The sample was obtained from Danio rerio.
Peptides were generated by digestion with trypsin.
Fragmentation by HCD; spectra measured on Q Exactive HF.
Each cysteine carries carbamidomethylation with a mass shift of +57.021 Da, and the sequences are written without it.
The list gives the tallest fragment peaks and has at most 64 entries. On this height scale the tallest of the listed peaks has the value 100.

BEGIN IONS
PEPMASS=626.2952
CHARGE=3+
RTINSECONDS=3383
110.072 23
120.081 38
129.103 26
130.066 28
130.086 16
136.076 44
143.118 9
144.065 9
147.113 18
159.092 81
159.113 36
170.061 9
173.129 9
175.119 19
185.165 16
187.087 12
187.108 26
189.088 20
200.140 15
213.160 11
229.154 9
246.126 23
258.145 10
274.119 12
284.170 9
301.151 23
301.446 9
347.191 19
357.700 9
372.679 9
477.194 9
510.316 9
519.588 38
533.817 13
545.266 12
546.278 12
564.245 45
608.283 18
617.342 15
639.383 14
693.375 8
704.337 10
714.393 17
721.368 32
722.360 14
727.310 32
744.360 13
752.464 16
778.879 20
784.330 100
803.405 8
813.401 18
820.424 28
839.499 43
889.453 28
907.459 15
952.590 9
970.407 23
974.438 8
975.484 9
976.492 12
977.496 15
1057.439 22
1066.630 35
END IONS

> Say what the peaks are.
147.113 → y1 +K
347.191 → y3 +AE
564.245 → y5 +GC
727.310 → y6 +Y
784.330 → y7 +G
970.407 → y8 +W
1057.439 → y9 +S
608.283 → b6
721.368 → b7 +I
820.424 → b8 +V
907.459 → b9 +S
129.103 → y1-H2O
130.086 → y1-NH3
258.145 → y2-H2O
130.066 → y2-NH3++
477.194 → y8-NH3++
704.337 → b7-NH3
803.405 → b8-NH3
889.453 → b9-H2O
159.113 → VS-CO internal
185.165 → IV-CO internal
187.108 → VS internal
213.160 → IV internal
246.126 → SW-CO internal
274.119 → SW internal
110.072 → H immonium
136.076 → Y immonium
159.092 → W immonium

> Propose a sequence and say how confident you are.
1) NGELHGIVSWGYGCAEK [very high]

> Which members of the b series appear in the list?
b6, b7, b8 and b9.

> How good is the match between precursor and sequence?
Calculation gives m/z 626.2931, hence an error of +3.4 ppm.